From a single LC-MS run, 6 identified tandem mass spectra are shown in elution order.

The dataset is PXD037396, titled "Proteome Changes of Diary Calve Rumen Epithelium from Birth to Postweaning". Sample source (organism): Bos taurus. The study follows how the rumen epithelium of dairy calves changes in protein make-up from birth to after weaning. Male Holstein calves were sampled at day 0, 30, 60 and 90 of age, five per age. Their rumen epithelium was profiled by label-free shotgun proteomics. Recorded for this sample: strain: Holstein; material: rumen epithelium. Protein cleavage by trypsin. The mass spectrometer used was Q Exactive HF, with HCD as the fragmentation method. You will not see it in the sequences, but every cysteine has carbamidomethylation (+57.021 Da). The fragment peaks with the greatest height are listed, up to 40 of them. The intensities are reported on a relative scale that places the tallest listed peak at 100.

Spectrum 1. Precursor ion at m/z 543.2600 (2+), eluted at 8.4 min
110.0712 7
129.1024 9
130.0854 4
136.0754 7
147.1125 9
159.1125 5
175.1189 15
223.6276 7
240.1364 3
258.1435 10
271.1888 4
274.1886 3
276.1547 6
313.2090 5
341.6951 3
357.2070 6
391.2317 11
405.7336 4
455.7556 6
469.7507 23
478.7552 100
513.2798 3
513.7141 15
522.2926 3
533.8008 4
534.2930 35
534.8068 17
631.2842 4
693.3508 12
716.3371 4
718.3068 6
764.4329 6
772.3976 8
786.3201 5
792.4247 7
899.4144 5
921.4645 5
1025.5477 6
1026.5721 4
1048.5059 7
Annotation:
- 110.0712: imm. H
- 159.1125: a(2)
- 175.1189: y(1)
- 786.3201: y(6)
- 899.4144: y(7)
Top hit: SVLCEGHQR
ID confidence: high
Mods: only the fixed ones
Calculated mass: 1084.5084 Da
Share of listed intensity explained: 9%
Cleavages seen: 3 of 8
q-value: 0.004
Taxon: Bos taurus

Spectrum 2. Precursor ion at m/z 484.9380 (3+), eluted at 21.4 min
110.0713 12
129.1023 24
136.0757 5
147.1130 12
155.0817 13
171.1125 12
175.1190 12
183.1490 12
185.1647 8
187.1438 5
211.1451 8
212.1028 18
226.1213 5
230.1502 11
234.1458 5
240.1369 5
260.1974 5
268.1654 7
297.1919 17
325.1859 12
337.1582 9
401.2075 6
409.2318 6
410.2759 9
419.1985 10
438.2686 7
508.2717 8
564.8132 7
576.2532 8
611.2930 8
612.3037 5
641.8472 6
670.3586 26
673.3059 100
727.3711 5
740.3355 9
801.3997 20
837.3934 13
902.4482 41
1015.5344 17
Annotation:
- 155.0817: internal GP
- 171.1125: b(2)
- 175.1190: y(1)
- 183.1490: internal PL-28
- 211.1451: internal PL
- 212.1028: internal GGP
- 230.1502: internal TK
- 268.1654: internal GPL
- 297.1919: a(4)
- 325.1859: b(4)
- 337.1582: y(6)^2+
- 401.2075: y(7)^2+
- 410.2759: a(5)
- 438.2686: b(5)
- 508.2717: y(9)^2+
- 564.8132: y(10)^2+
- 576.2532: y(5)
- 641.8472: y(12)^2+
- 670.3586: y(13)^2+
- 673.3059: y(6)
- 801.3997: y(7)
- 902.4482: y(8)
- 1015.5344: y(9)
Top hit: IGGPLLTKPGSCPR
ID confidence: very high
Mods: only the fixed ones
Calculated mass: 1451.7919 Da
Share of listed intensity explained: 73%
Cleavages seen: 9 of 13
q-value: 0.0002
Taxon: Bos taurus

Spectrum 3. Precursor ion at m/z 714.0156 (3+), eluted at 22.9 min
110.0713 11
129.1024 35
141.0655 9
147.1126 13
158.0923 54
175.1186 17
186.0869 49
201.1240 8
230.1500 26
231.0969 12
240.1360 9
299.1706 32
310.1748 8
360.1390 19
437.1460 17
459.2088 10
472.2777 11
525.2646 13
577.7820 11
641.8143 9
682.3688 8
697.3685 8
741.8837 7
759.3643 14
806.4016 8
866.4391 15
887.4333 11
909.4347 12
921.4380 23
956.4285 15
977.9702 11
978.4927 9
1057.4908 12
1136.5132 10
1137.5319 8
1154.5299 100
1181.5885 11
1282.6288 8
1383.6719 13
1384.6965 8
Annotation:
- 129.1024: y(1)-18
- 147.1126: y(1)
- 158.0923: a(2)
- 186.0869: b(2)
- 201.1240: internal VT
- 230.1500: internal TK
- 231.0969: internal TE
- 299.1706: b(3)
- 310.1748: y(2)
- 360.1390: internal TEE
- 459.2088: internal TEEV
- 525.2646: y(4)
- 641.8143: y(12)^2+
- 806.4016: y(15)^2+
- 921.4380: y(17)^2+
- 956.4285: y(9)
- 977.9702: y(18)^2+
- 1136.5132: y(11)-18
- 1154.5299: y(11)
- 1282.6288: y(12)
- 1383.6719: y(13)
Top hit: NALTEEVTKPTGSTADQSYK
ID confidence: very high
Mods: none
Calculated mass: 2139.0332 Da
Share of listed intensity explained: 69%
Cleavages seen: 10 of 19
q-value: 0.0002
Taxon: Bos taurus

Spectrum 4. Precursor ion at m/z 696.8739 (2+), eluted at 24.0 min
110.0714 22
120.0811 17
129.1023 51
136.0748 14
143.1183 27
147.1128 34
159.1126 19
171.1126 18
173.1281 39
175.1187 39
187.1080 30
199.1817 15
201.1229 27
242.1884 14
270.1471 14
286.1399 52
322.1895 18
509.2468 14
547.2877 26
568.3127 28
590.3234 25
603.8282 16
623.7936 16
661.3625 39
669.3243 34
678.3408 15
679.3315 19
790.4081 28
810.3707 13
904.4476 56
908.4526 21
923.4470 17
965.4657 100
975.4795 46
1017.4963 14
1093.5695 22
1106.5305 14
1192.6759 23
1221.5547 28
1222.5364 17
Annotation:
- 136.0748: imm. Y
- 159.1126: a(2)
- 175.1187: y(1)
- 187.1080: b(2)
- 547.2877: y(10)^2+
- 603.8282: y(11)^2+
- 908.4526: y(8)
- 965.4657: y(9)
- 1093.5695: y(10)
Top hit: SVLKGGPLSESYR
ID confidence: high
Mods: none
Calculated mass: 1391.7409 Da
Share of listed intensity explained: 27%
Cleavages seen: 5 of 12
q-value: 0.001
Likely interfering peptide: AVDMANEASLSGAR/2 at m/z 696.33, with b(2) 171.1126, b(3) 286.1399, y(6) 590.3234, y(7) 661.3625, y(8) 790.4081, y(9) 904.4476, y(11) 1106.5305, y(12) 1221.5547

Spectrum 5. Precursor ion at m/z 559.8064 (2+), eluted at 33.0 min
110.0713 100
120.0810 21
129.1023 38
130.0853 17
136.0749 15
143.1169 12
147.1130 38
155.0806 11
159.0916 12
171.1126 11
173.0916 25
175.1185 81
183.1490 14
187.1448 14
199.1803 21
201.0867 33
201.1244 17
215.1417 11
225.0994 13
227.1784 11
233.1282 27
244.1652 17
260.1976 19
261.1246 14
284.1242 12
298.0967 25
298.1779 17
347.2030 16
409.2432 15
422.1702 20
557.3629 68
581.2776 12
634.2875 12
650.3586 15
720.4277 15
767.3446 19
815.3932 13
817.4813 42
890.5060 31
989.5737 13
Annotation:
- 129.1023: y(1)-18
- 130.0853: y(1)-17
- 136.0749: imm. Y
- 147.1130: y(1)
- 173.0916: a(2)
- 201.0867: b(2)
- 260.1976: y(2)
- 284.1242: b(3)-18
- 298.1779: internal PSL
- 409.2432: y(7)^2+
- 557.3629: y(5)
- 720.4277: y(6)
- 817.4813: y(7)
- 989.5737: y(9)
Top hit: EATPYPSLIK
ID confidence: very high
Mods: none
Calculated mass: 1117.6019 Da
Share of listed intensity explained: 39%
Cleavages seen: 7 of 9
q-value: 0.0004
Taxon: Bos taurus

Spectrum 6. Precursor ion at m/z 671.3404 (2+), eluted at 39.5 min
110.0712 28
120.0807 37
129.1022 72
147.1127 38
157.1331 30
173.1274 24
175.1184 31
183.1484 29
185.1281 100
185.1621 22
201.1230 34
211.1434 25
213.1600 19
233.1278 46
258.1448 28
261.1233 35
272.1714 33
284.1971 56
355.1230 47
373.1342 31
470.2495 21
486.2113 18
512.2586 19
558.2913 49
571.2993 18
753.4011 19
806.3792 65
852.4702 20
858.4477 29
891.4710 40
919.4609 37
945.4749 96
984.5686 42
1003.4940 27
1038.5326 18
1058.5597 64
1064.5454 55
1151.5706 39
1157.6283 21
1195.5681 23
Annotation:
- 120.0807: imm. F
- 129.1022: y(1)-18
- 147.1127: y(1)
- 258.1448: y(2)-18
- 806.3792: b(7)
- 891.4710: a(8)
- 919.4609: b(8)
- 1195.5681: b(10)
Top hit: GRDYLSNIFEK
ID confidence: high
Mods: none
Calculated mass: 1340.6725 Da
Share of listed intensity explained: 23%
Cleavages seen: 3 of 10
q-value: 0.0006
Taxon: Bos taurus